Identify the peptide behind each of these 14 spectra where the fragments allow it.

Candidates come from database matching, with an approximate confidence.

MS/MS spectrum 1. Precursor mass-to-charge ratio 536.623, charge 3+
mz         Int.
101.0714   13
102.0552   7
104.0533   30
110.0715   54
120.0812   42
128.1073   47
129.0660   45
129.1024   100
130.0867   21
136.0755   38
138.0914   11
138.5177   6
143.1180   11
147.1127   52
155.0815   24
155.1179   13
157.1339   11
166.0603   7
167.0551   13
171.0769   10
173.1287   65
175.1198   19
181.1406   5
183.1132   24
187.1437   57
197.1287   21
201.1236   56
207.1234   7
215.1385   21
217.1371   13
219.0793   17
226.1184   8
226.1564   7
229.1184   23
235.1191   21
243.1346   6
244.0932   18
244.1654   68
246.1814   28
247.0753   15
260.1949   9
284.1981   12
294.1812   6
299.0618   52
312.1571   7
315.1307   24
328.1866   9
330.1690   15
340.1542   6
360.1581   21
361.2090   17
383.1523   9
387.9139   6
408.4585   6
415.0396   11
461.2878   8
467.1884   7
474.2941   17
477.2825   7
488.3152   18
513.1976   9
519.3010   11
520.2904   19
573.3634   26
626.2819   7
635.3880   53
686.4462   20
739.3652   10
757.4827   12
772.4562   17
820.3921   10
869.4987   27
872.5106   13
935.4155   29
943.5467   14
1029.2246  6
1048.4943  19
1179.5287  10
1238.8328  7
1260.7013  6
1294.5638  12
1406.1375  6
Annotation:
y1: 175.1198
y4: 488.3152
y5: 635.3880
y6: 772.4562
y7: 869.4987
b3²⁺: 171.0769
b5: 513.1976
b6: 626.2819
b7: 739.3652
b2-H2O: 226.1184
imm H: 110.0715
imm F: 120.0812
Candidate peptides:
1) DKN[Ammonia-loss]GDLLPHFITVR, moderate, 70%
Precursor neutral mass: 1606.847 Da

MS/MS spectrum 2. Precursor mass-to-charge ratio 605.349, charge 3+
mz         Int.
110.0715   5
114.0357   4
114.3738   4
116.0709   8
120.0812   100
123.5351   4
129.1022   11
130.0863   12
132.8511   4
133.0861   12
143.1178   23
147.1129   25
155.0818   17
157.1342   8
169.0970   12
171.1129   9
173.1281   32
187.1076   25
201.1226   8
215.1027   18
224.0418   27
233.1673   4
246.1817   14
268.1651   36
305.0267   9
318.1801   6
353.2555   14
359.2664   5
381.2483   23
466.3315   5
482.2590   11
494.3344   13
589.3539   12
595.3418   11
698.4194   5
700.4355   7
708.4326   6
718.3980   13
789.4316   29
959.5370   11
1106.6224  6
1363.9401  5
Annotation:
y1: 147.1129
y2: 246.1817
y3: 359.2664
y5: 589.3539
y6: 718.3980
y7: 789.4316
y9: 959.5370
y10: 1106.6224
b2: 215.1027
b5: 482.2590
b6: 595.3418
b7: 708.4326
y1-H2O: 129.1022
y1-NH3: 130.0863
a2: 187.1076
internal GL-CO: 143.1178
internal PG: 155.0818
internal GL: 171.1129
internal PGL: 268.1651
internal LFG: 318.1801
internal PGLI: 381.2483
internal PGLIL: 494.3344
imm F: 120.0812
Candidate peptides:
1) VDPGLILFGLAESE[Methyl]LVK, high, 85%
Calculated monoisotopic mass: 1813.0237 Da
Precursor neutral mass: 1813.025 Da

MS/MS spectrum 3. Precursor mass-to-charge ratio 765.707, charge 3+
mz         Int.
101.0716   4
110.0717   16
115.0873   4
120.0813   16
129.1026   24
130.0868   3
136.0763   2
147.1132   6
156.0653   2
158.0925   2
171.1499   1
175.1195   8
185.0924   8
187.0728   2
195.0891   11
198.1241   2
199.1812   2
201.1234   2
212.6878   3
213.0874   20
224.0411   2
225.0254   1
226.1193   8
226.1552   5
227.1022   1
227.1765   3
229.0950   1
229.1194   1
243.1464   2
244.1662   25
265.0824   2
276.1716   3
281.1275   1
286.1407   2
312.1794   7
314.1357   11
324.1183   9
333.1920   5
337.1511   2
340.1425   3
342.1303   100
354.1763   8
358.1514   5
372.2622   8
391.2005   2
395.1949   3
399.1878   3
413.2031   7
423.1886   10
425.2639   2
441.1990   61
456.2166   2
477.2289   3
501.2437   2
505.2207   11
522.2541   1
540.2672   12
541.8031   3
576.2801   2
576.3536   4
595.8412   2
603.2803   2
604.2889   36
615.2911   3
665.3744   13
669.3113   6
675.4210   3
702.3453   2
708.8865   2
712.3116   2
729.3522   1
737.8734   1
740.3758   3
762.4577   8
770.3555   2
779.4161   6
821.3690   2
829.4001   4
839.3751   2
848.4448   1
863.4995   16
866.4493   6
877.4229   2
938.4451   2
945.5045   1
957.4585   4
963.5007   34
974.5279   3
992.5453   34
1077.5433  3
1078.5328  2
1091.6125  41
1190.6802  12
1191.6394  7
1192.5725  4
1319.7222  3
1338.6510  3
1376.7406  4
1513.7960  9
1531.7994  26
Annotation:
y1: 175.1195
y2: 312.1794
y3: 425.2639
y5: 665.3744
y5²⁺: 333.1920
y6: 779.4161
y7: 866.4493
y8: 963.5007
y9: 1077.5433
y11: 1338.6510
b2: 195.0891
b3: 358.1514
b4: 505.2207
b5: 604.2889
b7: 829.4001
b8: 957.4585
y1-NH3: 158.0925
y7-H2O: 848.4448
b3-H2O: 340.1425
a4: 477.2289
internal PQQ: 354.1763
internal PQQF: 501.2437
internal PQQFN: 615.2911
imm Q: 101.0716
imm H: 110.0717
imm F: 120.0813
imm Y: 136.0763
Candidate peptides:
1) HGYFVPQQFNNPSNPE[Methyl]IHR, high, 90%
Calculated monoisotopic mass: 2294.0981 Da
Precursor neutral mass: 2294.099 Da

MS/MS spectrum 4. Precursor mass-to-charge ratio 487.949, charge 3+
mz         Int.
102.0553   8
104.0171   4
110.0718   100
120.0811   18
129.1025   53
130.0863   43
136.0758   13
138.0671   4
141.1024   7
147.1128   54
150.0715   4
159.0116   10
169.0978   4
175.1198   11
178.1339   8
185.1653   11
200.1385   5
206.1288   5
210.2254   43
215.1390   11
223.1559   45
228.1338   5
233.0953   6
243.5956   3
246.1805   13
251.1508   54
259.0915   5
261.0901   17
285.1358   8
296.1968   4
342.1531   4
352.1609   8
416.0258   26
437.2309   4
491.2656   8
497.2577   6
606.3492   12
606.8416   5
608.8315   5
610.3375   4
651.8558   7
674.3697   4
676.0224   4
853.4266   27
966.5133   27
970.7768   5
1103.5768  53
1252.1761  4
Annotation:
y1: 147.1128
y2: 246.1805
y10²⁺: 606.3492
b2: 251.1508
b3: 437.2309
b9: 1103.5768
b10²⁺: 608.8315
y1-H2O: 129.1025
y1-NH3: 130.0863
a2: 223.1559
imm H: 110.0718
Candidate peptides:
1) HLWLRPGQDIVK, high, 85%
Calculated monoisotopic mass: 1460.8252 Da
Precursor neutral mass: 1460.825 Da

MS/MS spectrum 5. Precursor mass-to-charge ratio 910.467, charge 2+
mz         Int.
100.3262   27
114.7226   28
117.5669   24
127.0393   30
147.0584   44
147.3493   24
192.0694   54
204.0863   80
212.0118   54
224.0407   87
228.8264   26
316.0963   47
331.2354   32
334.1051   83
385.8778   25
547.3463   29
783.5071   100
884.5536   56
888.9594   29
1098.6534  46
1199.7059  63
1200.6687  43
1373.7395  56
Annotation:
y7: 783.5071
y8: 884.5536
y10: 1098.6534
y11: 1199.7059
y12: 1373.7395
b3: 334.1051
b3-H2O: 316.0963
Candidate peptides:
1) MDSLC[+71.0371]TDVTPAIILSR[+14.0157], very low, 35%
Precursor neutral mass: 1818.919 Da

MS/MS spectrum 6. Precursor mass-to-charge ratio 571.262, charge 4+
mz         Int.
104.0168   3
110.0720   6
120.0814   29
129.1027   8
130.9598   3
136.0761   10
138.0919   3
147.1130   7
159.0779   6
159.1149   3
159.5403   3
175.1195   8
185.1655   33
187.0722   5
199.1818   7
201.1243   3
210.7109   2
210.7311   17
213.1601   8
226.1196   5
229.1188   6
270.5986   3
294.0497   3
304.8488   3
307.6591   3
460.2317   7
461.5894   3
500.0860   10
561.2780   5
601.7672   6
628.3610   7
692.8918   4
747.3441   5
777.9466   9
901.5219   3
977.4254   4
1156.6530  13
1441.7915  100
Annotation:
y1: 175.1195
y4: 460.2317
y5: 561.2780
y7: 747.3441
b7: 977.4254
b9²⁺: 601.7672
imm H: 110.0720
imm F: 120.0814
imm Y: 136.0761
Candidate peptides:
1) FMHHYNFPQFSVGETGPMR, high, 90%
Calculated monoisotopic mass: 2281.0197 Da
Precursor neutral mass: 2281.019 Da

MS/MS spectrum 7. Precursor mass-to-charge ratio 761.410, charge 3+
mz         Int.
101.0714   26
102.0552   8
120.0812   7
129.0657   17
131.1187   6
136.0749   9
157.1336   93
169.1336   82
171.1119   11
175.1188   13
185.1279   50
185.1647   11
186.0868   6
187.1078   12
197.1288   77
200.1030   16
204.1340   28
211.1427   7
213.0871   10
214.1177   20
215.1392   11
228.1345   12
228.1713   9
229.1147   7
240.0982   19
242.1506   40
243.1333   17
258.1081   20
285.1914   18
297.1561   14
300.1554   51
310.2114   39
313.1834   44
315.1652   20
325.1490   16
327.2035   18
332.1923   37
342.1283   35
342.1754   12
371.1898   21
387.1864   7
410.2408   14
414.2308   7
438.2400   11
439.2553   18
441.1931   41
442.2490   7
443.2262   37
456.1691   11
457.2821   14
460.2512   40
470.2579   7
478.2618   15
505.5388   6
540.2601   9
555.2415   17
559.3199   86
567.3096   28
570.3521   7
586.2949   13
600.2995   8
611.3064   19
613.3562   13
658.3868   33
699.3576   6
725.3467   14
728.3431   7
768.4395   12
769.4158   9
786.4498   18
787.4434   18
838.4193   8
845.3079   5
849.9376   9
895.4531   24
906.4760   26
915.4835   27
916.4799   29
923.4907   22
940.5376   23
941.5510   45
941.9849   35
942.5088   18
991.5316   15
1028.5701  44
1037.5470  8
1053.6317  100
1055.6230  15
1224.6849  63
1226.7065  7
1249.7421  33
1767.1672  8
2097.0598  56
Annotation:
y1: 175.1188
y4²⁺: 313.1834
y13²⁺: 849.9376
y14²⁺: 906.4760
y15²⁺: 941.9849
y16²⁺: 991.5316
y17: 2097.0598
b2: 185.1279
b3: 300.1554
b5: 470.2579
a2: 157.1336
imm Q: 101.0714
imm E: 102.0552
imm F: 120.0812
imm Y: 136.0749
Candidate peptides:
1) AIDVALEQPYLEINSFFRR isolated at M+1, high, 85%
Calculated monoisotopic mass: 2280.1903 Da
Precursor neutral mass: 2281.208 Da (M+1 peak)

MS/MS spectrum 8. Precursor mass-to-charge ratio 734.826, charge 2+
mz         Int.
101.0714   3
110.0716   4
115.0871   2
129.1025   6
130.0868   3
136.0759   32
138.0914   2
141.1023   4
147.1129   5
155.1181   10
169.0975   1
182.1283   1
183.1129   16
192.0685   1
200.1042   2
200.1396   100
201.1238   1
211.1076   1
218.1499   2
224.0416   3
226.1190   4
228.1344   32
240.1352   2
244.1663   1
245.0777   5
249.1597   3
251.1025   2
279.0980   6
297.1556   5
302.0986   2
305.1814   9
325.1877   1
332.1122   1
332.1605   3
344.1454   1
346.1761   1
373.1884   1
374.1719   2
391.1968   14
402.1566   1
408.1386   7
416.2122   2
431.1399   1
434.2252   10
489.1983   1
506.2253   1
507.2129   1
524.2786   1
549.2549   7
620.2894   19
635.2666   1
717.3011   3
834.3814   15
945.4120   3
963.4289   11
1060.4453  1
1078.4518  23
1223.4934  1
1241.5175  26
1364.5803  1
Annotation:
y1: 147.1129
y2: 218.1499
y3: 305.1814
y4: 434.2252
y5: 549.2549
y6: 620.2894
y8: 834.3814
y9: 963.4289
y10: 1078.4518
y11: 1241.5175
b2: 228.1344
b3: 391.1968
b4: 506.2253
b5: 635.2666
y1-H2O: 129.1025
y1-NH3: 130.0868
y2-NH3: 201.1238
y4-H2O: 416.2122
y9-H2O: 945.4120
y10-H2O: 1060.4453
b2-NH3: 211.1076
b3-H2O: 373.1884
b3-NH3: 374.1719
b4-NH3: 489.1983
a2: 200.1396
internal DE: 245.0777
internal YD-CO: 251.1025
internal YD: 279.0980
internal N[Deamidated]AD: 302.0986
internal DEV: 344.1454
internal YDE: 408.1386
internal N[Deamidated]ADE: 431.1399
imm Y: 136.0759
Candidate peptides:
1) NLYDEVN[Deamidated]ADESAK, very high, 98%
Calculated monoisotopic mass: 1467.6365 Da
Precursor neutral mass: 1467.637 Da

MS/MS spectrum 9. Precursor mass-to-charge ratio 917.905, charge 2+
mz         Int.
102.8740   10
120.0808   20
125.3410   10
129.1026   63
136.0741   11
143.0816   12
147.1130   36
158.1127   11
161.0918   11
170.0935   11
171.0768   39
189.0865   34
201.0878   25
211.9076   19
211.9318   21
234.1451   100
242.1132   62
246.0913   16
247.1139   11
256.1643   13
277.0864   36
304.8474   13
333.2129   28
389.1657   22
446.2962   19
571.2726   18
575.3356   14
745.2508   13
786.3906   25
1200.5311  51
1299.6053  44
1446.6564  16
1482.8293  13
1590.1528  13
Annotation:
y1: 147.1130
y2: 234.1451
y3: 333.2129
y4: 446.2962
y5: 575.3356
y9: 1200.5311
y10: 1299.6053
y11: 1446.6564
b2: 189.0865
b4: 389.1657
y1-H2O: 129.1026
b2-H2O: 171.0768
b3-H2O: 242.1132
b6-CH4SO: 571.2726
a2: 161.0918
internal AE: 201.0878
internal EM[Oxidation]: 277.0864
imm Y: 136.0741
Candidate peptides:
1) TSAEM[Oxidation]VDW[Dioxidation]YEELVSK, high, 85%
Calculated monoisotopic mass: 1833.7979 Da
Precursor neutral mass: 1833.795 Da

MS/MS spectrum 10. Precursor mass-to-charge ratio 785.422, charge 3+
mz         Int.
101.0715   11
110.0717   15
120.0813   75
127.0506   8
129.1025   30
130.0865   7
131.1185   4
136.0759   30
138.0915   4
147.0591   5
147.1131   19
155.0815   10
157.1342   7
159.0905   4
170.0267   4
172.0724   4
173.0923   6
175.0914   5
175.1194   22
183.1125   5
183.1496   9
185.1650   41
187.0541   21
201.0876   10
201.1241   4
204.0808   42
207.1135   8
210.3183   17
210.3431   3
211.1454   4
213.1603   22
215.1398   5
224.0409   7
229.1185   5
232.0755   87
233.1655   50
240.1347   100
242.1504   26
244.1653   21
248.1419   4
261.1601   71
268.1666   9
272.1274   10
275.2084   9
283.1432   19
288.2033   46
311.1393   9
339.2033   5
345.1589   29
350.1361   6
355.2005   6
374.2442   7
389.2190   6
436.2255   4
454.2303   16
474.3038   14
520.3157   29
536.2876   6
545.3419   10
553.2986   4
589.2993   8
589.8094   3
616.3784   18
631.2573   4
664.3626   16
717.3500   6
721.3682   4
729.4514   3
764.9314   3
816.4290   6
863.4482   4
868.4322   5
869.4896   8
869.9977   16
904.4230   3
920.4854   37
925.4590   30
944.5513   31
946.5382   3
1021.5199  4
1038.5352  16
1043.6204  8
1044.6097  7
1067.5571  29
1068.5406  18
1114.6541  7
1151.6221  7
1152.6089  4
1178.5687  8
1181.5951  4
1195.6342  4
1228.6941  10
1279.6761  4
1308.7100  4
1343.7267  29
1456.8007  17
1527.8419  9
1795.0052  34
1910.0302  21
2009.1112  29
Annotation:
y1: 147.1131
y2: 275.2084
y4: 474.3038
y5: 545.3419
y6: 616.3784
y7: 729.4514
y9: 944.5513
y10: 1043.6204
y11: 1114.6541
y12: 1228.6941
y13: 1343.7267
y14: 1456.8007
y15: 1527.8419
y17²⁺: 869.4896
y18: 1795.0052
y19: 1910.0302
y20: 2009.1112
b2: 232.0755
b3: 345.1589
y1-H2O: 129.1025
y1-NH3: 130.0865
a2: 204.0808
internal GPL: 268.1666
internal GPLA: 339.2033
imm Q: 101.0715
y17²⁺ iso1: 869.9977
Candidate peptides:
1) GC[+71.0371]IVDGPLALDNAVSQIAAAQKK isolated at M+1, high, 90%
Precursor neutral mass: 2353.244 Da (M+1 peak)

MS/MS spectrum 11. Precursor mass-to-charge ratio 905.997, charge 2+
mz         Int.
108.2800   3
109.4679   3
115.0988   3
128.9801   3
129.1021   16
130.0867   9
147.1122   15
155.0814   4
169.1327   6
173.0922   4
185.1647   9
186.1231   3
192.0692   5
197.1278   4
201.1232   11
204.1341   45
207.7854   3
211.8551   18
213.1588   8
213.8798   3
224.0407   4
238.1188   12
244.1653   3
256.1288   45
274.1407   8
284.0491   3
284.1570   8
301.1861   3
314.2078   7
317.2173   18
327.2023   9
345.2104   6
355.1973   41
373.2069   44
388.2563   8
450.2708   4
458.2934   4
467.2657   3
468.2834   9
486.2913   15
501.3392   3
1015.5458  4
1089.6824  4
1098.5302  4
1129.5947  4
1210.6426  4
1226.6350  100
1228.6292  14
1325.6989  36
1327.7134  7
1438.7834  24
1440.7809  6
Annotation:
y1: 147.1122
y2: 204.1341
y3: 317.2173
y4: 388.2563
y5: 501.3392
y10: 1129.5947
y11: 1226.6350
y12: 1325.6989
y13: 1438.7834
b2: 173.0922
b3: 274.1407
b4: 373.2069
b5: 486.2913
y1-H2O: 129.1021
y1-NH3: 130.0867
y2-H2O: 186.1231
b2-H2O: 155.0814
b3-H2O: 256.1288
b4-H2O: 355.1973
b5-H2O: 468.2834
a4: 345.2104
a5: 458.2934
internal VP-CO: 169.1327
internal VI-CO: 185.1647
internal VP: 197.1278
internal TV: 201.1232
internal VI: 213.1588
internal TVI: 314.2078
Candidate peptides:
1) ATTVIVPDYQLSLAIGK with a sodium ion in place of a proton (+21.982 Da); the site is not settled, high, 90%
Precursor neutral mass: 1809.979 Da

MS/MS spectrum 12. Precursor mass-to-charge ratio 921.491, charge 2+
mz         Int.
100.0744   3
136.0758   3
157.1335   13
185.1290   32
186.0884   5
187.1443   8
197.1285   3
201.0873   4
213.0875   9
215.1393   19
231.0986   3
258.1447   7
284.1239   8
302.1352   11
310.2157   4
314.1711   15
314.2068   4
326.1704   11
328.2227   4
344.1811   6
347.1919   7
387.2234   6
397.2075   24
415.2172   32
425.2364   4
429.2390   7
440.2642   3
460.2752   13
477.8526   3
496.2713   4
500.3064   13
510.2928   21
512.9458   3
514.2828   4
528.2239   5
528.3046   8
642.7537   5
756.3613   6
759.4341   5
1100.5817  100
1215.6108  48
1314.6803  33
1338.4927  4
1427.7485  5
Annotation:
y3: 347.1919
y4: 460.2752
y7: 759.4341
y10: 1100.5817
y11: 1215.6108
y12: 1314.6803
y13: 1427.7485
b2: 185.1290
b3: 314.1711
b4: 415.2172
b5: 528.3046
y2-H2O: 258.1447
b4-H2O: 397.2075
b5-H2O: 510.2928
a2: 157.1335
a4: 387.2234
a5: 500.3064
internal TL-CO: 187.1443
internal TL-H2O: 197.1285
internal AE: 201.0873
internal DP: 213.0875
internal TL: 215.1393
internal ET: 231.0986
internal AET-H2O: 284.1239
internal AET: 302.1352
internal TLV: 314.2068
internal ETL-H2O: 326.1704
internal ETL: 344.1811
internal LVDP: 425.2364
Candidate peptides:
1) LAETLVDPE[Methyl]TGEILAEK, moderate, 80%
2) LAETLVDPETGE[Methyl]ILAEK, very low, 5%
Precursor neutral mass: 1840.967 Da

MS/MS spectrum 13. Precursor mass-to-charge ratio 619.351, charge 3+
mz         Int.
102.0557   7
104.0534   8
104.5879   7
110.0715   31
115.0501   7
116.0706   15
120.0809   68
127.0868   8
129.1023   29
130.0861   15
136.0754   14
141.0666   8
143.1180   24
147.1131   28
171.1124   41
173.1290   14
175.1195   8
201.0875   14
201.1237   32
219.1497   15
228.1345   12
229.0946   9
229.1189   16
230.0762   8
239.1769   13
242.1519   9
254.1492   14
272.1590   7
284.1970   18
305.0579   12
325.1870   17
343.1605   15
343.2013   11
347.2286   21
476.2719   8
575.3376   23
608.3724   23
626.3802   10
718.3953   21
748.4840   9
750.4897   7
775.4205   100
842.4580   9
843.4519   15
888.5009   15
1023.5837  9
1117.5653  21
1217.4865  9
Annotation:
y1: 147.1131
y3: 347.2286
y4: 476.2719
y5: 575.3376
y6: 718.3953
y7: 775.4205
y8: 888.5009
y11: 1117.5653
b2: 171.1124
b3: 272.1590
b4: 343.2013
b7: 626.3802
y1-H2O: 129.1023
y1-NH3: 130.0861
b3-H2O: 254.1492
b4-H2O: 325.1870
b7-H2O: 608.3724
a2: 143.1180
internal GG: 115.0501
internal TV-CO: 173.1290
internal GE[Methyl]: 201.0875
internal TV: 201.1237
internal LGG: 228.1345
internal DI: 229.1189
internal GGD: 230.0762
internal IGL: 284.1970
internal LGGD: 343.1605
imm E: 102.0557
Candidate peptides:
1) VATAIGLLGGDIGE[Methyl]VETVK, high, 90%
Calculated monoisotopic mass: 1855.0302 Da
Precursor neutral mass: 1855.031 Da

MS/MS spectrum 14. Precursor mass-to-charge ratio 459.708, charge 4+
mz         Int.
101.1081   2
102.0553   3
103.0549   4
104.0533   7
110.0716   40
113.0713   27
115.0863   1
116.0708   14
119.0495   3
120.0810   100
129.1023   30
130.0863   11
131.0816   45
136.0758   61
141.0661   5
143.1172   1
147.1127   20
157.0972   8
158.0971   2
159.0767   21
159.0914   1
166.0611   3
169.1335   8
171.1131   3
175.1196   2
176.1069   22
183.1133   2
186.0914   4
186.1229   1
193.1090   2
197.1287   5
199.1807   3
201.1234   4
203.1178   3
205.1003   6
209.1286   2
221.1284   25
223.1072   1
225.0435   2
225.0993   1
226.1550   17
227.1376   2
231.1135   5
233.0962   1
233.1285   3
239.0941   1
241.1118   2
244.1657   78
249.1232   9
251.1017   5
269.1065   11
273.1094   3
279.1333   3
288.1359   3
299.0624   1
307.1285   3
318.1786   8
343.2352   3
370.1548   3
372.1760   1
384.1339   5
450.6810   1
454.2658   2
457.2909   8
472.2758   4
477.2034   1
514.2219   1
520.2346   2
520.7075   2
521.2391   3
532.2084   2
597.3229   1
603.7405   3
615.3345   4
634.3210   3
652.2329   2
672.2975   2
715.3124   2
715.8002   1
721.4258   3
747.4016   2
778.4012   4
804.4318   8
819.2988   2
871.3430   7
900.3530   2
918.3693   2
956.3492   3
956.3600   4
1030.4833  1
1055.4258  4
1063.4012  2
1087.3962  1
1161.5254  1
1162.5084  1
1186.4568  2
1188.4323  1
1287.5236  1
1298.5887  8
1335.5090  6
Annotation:
y1: 147.1127
y2: 244.1657
y3: 343.2352
y4: 472.2758
y5: 615.3345
y6: 778.4012
y8: 1030.4833
y9: 1161.5254
y10: 1298.5887
y11²⁺: 715.3124
b2: 159.0767
y1-H2O: 129.1023
y1-NH3: 130.0863
y2-H2O: 226.1550
y2-NH3: 227.1376
y4-H2O: 454.2658
y5-H2O: 597.3229
b2-H2O: 141.0661
b3-H2O: 288.1359
b9-H2O²⁺: 520.7075
a2: 131.0816
internal VP-CO: 169.1335
internal VP: 197.1287
internal TM-CO: 205.1003
internal TF-CO: 221.1284
internal TF-H2O: 231.1135
internal TM: 233.0962
internal MH-CO: 241.1118
internal TF: 249.1232
internal MH: 269.1065
internal E[Methyl]E: 273.1094
internal YE[Methyl]-CO: 279.1333
internal YE[Methyl]: 307.1285
internal TMH: 370.1548
internal E[Methyl]EV: 372.1760
internal HMD: 384.1339
imm K: 101.1081
imm E: 102.0553
imm M: 104.0533
imm H: 110.0716
imm F: 120.0810
imm Y: 136.0758
Candidate peptides:
1) GTFTMHMDHYE[Methyl]EVPK, high, 90%
Calculated monoisotopic mass: 1834.8018 Da
Precursor neutral mass: 1834.803 Da

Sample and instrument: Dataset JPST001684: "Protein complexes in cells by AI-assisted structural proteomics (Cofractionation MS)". The biological material was derived from Bacillus subtilis subsp. subtilis str. 168. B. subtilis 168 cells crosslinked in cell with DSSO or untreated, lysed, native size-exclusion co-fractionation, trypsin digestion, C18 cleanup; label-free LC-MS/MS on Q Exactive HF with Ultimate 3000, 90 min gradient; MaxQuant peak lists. Protease: trypsin.